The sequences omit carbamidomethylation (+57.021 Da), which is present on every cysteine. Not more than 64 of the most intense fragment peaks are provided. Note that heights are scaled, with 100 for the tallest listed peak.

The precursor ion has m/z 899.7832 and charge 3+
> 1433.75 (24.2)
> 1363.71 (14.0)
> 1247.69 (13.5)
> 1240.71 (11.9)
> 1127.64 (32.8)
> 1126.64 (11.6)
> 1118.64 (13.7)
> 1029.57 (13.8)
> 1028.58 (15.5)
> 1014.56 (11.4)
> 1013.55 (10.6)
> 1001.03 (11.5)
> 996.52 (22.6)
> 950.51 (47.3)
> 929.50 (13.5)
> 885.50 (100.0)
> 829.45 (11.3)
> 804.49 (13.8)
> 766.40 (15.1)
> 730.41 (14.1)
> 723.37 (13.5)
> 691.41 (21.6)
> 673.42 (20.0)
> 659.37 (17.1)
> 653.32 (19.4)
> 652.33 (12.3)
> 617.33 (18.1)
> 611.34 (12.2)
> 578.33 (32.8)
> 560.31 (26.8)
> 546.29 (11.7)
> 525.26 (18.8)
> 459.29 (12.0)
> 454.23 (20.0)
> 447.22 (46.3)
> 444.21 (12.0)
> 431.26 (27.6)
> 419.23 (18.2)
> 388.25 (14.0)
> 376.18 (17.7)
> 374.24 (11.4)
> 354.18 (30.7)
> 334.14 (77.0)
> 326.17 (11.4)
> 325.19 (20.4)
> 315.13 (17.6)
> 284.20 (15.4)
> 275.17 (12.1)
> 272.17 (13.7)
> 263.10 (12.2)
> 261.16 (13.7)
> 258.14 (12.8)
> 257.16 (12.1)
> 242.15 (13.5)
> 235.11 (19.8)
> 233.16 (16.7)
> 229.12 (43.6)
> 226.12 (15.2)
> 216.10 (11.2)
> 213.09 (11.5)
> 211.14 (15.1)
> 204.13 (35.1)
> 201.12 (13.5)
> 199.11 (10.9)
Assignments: y18++ 950.51 | b2+ 229.12 | y2+ 204.13 | y6+ 578.33 | PQQ internal 354.18 | y5+ 431.26 | y14+ 1433.75 | y7+ 691.41 | PQQLAD internal 653.32 | b3+ 376.18 | y8+ 804.49 | y11+ 1118.64 | a2+ 201.12 | y12+ 1247.69 | EGEK internal 444.21 | y19++ 1001.03 | y4+ 374.24
Sequence: LDFSSM(ox)TPQQLADEGEKIIFGGIGK
Match probability: 0.99
Mods: oxidation on M6
Molecular formula: C119H189N29O40S
Precursor mass error: -3.3 ppm
Matched intensity: 30%
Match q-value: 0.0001
Source protein: Putative dihem cytochrome c (NITMOv2_3642, A0A0K2GGR8)
Location: 130-154
Measured neutral mass: 2696.328 Da

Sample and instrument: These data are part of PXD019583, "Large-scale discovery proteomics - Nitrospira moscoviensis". Sample species: Nitrospira moscoviensis. The sample: run type: fraction series; strain: M-1; genome: NZ_CP011801.1; material: cells; medium: NOB mineral salts medium with nitrite; setting: membrane bioreactor, steady state; extract: soluble protein fraction, high pH reversed-phase fractionated; fraction: high pH fraction 7. enzyme=trypsin. The data come from Q Exactive.